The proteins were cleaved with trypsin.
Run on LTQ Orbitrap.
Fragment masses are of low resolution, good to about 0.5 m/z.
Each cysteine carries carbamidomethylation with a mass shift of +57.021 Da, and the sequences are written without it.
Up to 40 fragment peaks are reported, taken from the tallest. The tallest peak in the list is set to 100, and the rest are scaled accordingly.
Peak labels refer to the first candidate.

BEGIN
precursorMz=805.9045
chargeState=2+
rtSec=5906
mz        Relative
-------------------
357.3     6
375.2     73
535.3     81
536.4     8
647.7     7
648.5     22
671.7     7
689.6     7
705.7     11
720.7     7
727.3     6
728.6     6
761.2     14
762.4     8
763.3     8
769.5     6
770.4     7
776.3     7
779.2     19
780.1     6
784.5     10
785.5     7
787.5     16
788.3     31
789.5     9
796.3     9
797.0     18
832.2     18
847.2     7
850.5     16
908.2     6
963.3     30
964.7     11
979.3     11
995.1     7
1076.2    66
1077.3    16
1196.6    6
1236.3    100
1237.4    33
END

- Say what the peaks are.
  375.2 = y3 +PPR(+6) | 535.3 = y4 +C | 648.5 = y5 +L | 779.2 = y6 +M | 850.5 = y7 +A | 979.3 = y8 +E | 761.2 = b6 | 832.2 = b7 +A | 963.3 = b8 +M | 1076.2 = b9 +L | 1236.3 = b10 +C | 357.3 = y3-H2O | 797.0 = precursor-H2O 2+ | 536.4 = y4 13C | 762.4 = b6 13C | 780.1 = y6 13C | 1077.3 = b9 13C | 1237.4 = b10 13C

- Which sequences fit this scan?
  IEEFLEAMLCPPR(+6)
How sure: 99%